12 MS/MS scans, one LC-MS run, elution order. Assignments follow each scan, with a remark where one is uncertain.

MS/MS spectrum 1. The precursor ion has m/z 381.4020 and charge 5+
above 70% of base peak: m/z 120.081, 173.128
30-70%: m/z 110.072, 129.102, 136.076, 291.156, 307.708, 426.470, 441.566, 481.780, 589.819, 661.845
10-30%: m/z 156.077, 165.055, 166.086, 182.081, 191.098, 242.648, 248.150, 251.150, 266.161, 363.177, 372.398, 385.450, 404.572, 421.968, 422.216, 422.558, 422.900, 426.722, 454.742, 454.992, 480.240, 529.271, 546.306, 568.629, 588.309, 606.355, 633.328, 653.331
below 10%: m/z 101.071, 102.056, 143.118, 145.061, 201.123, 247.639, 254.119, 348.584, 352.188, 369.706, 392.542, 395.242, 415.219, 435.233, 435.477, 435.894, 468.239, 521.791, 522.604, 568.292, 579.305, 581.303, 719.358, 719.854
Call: none found

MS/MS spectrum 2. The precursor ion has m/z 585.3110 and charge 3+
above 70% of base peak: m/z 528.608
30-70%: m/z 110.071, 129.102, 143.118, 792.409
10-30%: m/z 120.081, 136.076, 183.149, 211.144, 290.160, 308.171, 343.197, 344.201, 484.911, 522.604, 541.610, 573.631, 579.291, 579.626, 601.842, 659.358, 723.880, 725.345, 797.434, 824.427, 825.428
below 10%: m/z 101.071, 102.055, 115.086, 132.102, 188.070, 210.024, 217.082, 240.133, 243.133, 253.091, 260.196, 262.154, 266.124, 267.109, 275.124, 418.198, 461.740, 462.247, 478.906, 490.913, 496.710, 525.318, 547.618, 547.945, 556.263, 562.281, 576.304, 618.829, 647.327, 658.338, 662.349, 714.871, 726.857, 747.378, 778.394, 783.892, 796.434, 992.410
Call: GIHEDSQNRKKLSEL
Conf.: 90%
Mass error: -0.4 ppm
Assigned peaks:
y1: 132.102
y10^2+: 601.842
y11^2+: 659.358
y12^2+: 723.880
y13^2+: 792.409
y13^3+: 528.608
b3: 308.171
y2-18: 243.133
y12-18^2+: 714.871
y13-17^2+: 783.892
b3-18: 290.160
a2: 143.118
Q immonium: 101.071
E immonium: 102.055
H immonium: 110.071

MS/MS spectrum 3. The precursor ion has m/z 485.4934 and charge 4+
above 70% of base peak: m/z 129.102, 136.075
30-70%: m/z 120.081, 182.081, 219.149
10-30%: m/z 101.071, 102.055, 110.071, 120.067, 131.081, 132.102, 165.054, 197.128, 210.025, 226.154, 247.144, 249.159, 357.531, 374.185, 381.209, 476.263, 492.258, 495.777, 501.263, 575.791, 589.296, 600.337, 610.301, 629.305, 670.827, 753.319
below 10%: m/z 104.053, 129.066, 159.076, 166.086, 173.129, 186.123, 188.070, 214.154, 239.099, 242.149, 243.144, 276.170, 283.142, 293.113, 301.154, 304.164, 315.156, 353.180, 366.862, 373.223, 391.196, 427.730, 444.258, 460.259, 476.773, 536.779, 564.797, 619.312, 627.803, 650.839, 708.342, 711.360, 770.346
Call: FKDTHPKFPAGGKMSQY
Conf.: 95%
Mass error: -0.7 ppm
Assigned peaks:
y1: 182.081
y7: 770.346
b2: 276.170
b3: 391.196
b5: 629.305
b5^2+: 315.156
b7^2+: 427.730
b8^2+: 501.263
b9^3+: 366.862
y2-17: 293.113
y7-17: 753.319
b6-18: 708.342
b8-18^2+: 492.258
internal GGK: 243.144
internal PAGG: 283.142
internal PKF: 373.223
internal GGKM: 374.185
internal KFPA: 444.258
Q immonium: 101.071
M immonium: 104.053
H immonium: 110.071
F immonium: 120.081
Y immonium: 136.075

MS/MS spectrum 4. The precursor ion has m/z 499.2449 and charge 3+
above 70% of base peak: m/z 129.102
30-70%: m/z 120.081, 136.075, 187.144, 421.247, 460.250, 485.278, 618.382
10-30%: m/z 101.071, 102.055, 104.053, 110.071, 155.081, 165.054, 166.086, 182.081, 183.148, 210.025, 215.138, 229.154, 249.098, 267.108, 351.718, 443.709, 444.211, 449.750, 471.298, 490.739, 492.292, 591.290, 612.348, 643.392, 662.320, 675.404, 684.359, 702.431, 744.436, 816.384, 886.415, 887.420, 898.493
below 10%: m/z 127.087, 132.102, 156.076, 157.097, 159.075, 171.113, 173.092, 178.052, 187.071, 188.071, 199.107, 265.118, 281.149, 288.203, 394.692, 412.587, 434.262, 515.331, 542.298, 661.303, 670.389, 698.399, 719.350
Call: EAYKPSTGAMGDRL
Conf.: 90%
Mass error: -0.5 ppm
Assigned peaks:
y1: 132.102
y2: 288.203
y4: 460.250
y5: 591.290
y7: 719.350
b8-18: 816.384
b9-18: 887.420
b9-18^2+: 444.211
a1: 102.055
a2: 173.092
M immonium: 104.053
Y immonium: 136.075

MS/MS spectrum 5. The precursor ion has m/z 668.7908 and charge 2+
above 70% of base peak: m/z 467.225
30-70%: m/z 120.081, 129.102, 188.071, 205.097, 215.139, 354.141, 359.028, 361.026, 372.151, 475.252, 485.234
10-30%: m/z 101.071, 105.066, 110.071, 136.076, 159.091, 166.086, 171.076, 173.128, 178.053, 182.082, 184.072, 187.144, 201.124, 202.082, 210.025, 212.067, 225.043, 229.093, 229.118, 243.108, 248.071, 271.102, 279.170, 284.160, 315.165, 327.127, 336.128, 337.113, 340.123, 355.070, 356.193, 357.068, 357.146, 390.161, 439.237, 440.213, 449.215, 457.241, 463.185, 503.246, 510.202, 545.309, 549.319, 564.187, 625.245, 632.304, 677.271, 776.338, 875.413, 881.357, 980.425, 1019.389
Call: NNQVC[Carbamidomethyl]C[Carbamidomethyl]KDLW
Conf.: 90%
Mass error: -2.2 ppm
Assigned peaks:
y1: 205.097
y6: 881.357
y7: 980.425
b2: 229.093
b3: 357.146
b8: 1019.389
b8^2+: 510.202
b2-17: 212.067
b3-17: 340.123
Q immonium: 101.071
W immonium: 159.091

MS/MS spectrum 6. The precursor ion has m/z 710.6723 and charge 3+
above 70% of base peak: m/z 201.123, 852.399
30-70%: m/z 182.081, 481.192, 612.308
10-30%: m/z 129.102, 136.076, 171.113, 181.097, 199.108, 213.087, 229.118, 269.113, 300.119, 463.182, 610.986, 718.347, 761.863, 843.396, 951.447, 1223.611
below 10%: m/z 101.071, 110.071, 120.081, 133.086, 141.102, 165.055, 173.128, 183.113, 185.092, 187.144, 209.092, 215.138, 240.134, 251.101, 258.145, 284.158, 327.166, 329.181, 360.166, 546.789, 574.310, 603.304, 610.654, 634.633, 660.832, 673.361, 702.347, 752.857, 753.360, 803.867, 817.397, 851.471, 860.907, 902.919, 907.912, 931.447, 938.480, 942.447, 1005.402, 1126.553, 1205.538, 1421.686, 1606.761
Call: DLPTPPGEKKDVSGPMPDSY
Conf.: 90%
Mass error: -1.7 ppm
Assigned peaks:
y1: 182.081
y2: 269.113
y4: 481.192
y15^2+: 803.867
y16^2+: 852.399
y17^2+: 902.919
y18^2+: 951.447
y18^3+: 634.633
b2: 229.118
b18^2+: 931.447
y2-18: 251.101
y4-18: 463.182
y16-18^2+: 843.396
y18-18^2+: 942.447
a2: 201.123
internal PT-28: 171.113
internal PT-18: 181.097
internal PD-28: 185.092
internal PT: 199.108
internal PD: 213.087
internal EK-18: 240.134
internal EK: 258.145
internal PDS: 300.119
Y immonium: 136.076

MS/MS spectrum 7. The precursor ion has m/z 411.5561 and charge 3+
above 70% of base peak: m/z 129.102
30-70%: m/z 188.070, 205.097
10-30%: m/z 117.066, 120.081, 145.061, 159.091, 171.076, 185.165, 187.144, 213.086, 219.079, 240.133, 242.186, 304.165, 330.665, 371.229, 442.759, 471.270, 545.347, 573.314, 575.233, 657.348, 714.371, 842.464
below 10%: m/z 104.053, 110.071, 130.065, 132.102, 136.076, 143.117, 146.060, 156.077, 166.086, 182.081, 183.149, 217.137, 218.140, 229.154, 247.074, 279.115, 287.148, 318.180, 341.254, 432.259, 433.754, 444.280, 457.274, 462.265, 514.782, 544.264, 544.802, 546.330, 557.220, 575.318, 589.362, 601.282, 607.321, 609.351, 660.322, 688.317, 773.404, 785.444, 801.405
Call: SGC[Carbamidomethyl]RGGILKVW
Conf.: 99%
Mass error: -2.5 ppm
Assigned peaks:
y1: 205.097
y2: 304.165
y3: 432.259
y4: 545.347
y9^2+: 544.802
y10^2+: 573.314
b2: 145.061
b6: 575.233
b7: 688.317
b8: 801.405
b10^2+: 514.782
b6-18: 557.220
b6-18^2+: 279.115
a2: 117.066
a7: 660.322
a8: 773.404
internal LKV: 341.254
W immonium: 159.091

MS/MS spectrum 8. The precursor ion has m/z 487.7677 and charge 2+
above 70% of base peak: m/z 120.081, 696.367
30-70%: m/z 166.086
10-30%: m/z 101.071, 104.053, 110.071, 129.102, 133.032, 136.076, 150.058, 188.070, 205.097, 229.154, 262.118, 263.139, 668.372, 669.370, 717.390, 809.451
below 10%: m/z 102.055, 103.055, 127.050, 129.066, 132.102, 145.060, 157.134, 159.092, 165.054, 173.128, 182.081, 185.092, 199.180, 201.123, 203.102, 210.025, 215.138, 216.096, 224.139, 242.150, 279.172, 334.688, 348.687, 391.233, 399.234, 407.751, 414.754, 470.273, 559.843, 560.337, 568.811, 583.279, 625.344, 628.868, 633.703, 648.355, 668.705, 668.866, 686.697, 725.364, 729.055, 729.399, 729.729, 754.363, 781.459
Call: LERAPELF
Conf.: 70%
Assigned peaks:
y1: 166.086
y2: 279.172
b3: 399.234
b4: 470.273
b6: 696.367
b6^2+: 348.687
b7: 809.451
a2: 215.138
a6: 668.372
a7: 781.459
E immonium: 102.055
F immonium: 120.081

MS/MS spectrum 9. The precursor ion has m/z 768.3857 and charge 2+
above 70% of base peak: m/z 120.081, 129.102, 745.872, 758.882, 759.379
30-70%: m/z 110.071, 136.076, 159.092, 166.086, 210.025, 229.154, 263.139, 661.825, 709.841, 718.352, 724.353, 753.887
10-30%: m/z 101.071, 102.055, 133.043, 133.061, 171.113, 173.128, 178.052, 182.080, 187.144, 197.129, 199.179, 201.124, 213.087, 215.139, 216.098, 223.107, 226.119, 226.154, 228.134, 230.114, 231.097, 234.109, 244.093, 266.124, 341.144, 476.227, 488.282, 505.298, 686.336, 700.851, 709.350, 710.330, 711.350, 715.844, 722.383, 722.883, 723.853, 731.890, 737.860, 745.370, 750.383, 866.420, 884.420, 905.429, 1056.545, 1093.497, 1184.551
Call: no peptide assigned

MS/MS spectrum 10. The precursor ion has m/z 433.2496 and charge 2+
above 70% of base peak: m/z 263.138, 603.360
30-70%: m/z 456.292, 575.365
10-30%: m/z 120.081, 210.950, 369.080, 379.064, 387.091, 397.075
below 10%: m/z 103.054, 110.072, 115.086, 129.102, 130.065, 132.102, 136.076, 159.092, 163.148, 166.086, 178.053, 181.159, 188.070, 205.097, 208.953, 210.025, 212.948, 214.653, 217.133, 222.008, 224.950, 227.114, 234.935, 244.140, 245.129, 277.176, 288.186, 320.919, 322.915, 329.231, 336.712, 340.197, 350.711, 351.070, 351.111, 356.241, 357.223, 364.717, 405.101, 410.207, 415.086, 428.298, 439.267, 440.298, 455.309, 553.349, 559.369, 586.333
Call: SRIVFPF
Conf.: 85%
Mass error: -1.3 ppm
Assigned peaks:
y1: 166.086
y2: 263.138
y3: 410.207
b2: 244.140
b3: 357.223
b4: 456.292
b5: 603.360
b6^2+: 350.711
y2-18: 245.129
b2-17: 227.114
b3-17: 340.197
b4-17: 439.267
b5-17: 586.333
a3: 329.231
a4: 428.298
a5: 575.365
F immonium: 120.081

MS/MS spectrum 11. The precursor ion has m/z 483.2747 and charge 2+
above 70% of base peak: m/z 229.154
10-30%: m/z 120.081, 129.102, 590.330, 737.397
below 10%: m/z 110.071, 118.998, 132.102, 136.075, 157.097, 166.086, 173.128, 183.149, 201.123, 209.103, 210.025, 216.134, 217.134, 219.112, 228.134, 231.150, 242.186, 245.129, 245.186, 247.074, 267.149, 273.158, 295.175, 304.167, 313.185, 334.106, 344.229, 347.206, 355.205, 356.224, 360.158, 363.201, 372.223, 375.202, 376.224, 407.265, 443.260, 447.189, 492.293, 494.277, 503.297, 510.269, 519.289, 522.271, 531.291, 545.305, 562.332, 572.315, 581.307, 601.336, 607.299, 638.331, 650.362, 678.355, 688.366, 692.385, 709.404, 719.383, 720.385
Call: SKGVAFFPL
Conf.: 98%
Mass error: -3.5 ppm
Assigned peaks:
y1: 132.102
y2: 229.154
y3: 376.224
b2: 216.134
b3: 273.158
b4: 372.223
b5: 443.260
b6: 590.330
b7: 737.397
b6-18: 572.315
b7-18: 719.383
a4: 344.229
a6: 562.332
a7: 709.404
internal GV-28: 129.102
internal GV: 157.097
internal FP-28: 217.134
internal AF: 219.112
internal GVA: 228.134
internal FP: 245.129
internal GVAF: 375.202
F immonium: 120.081

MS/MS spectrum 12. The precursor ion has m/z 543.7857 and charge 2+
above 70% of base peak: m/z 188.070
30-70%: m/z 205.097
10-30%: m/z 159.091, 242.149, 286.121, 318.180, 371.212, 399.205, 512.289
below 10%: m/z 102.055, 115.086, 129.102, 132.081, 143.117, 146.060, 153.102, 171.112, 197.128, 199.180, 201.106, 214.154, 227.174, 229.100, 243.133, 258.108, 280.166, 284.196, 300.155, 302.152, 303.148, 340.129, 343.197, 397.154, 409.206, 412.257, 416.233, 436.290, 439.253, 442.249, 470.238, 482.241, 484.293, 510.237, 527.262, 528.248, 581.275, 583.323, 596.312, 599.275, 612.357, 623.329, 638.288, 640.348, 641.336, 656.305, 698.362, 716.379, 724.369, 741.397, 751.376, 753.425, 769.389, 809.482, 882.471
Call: AGLEPMGLLW
Conf.: 95%
Mass error: -1.0 ppm
Assigned peaks:
y1: 205.097
y2: 318.180
y6: 716.379
b3: 242.149
b7: 656.305
b8: 769.389
b9: 882.471
b6-18: 581.275
b7-18: 638.288
b8-18: 751.376
a3: 214.154
a8: 741.397
internal GLL: 284.196
internal PMG: 286.121
internal GLE: 300.155
internal MGL: 302.152
internal PMGL: 399.205
internal PMGLL: 512.289
E immonium: 102.055
W immonium: 159.091

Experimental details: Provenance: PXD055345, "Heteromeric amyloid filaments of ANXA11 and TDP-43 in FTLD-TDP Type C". Origin (species): Homo sapiens. The sample: material: prefrontal cortex, sarkosyl-insoluble filament extract; clinical group: FTLD-TDP type C; extract: sarkosyl-insoluble, chymotrypsin digest; fraction: 2. Proteins were subjected to digestion with chymotrypsin. The instrument in this experiment was Q Exactive Plus; ions were fragmented by HCD.